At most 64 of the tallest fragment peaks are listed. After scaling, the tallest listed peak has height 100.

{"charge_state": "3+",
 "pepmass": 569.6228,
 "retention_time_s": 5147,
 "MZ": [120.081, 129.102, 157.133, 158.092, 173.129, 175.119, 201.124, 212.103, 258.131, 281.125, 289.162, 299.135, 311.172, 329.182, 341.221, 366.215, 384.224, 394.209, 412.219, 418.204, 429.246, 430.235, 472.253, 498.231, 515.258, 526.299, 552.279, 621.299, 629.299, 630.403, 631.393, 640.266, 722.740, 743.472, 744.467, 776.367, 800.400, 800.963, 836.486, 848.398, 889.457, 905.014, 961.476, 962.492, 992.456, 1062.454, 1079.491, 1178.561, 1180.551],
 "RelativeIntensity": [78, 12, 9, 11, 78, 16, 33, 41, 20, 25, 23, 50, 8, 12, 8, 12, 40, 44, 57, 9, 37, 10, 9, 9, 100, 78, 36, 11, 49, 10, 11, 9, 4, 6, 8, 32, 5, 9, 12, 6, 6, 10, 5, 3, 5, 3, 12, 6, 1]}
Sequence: SIQTVVSCLFNPENR
How sure: 99%
Modifications: none; Explained intensity: 58%; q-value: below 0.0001; Source protein: Deleted in azoospermia-like (Dazl, Q64368); Position in protein: 251-265; Species: Mus musculus; Neutral mass: 1705.847 Da; Residues whose order the peaks leave open: S1-I2
What each peak is: y1 (175.119) | y2 (289.162) | y3 (418.204) | y4 (515.258) | y4++ (258.131) | y5 (629.299) | y6 (776.367) | y7 (889.457) | y8 (992.456) | y9 (1079.491) | y10 (1178.561) | b2 (201.124) | b3 (329.182) | b4 (430.235) | y1-NH3 (158.092) | y4-NH3 (498.231) | b3-H2O (311.172) | b4-H2O (412.219) | b8-H2O (800.400) | a2 (173.129) | int. NP (212.103) | int. LFNP (472.253) | Imm-F (120.081)

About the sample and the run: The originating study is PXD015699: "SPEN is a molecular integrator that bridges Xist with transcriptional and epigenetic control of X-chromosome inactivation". The sample derives from Mus musculus. Recorded for this sample: material: nuclear extract; extract: GFP-trap immunoprecipitate. Enzyme: trypsin. Which instrument and fragmentation? Q Exactive HF-X and HCD.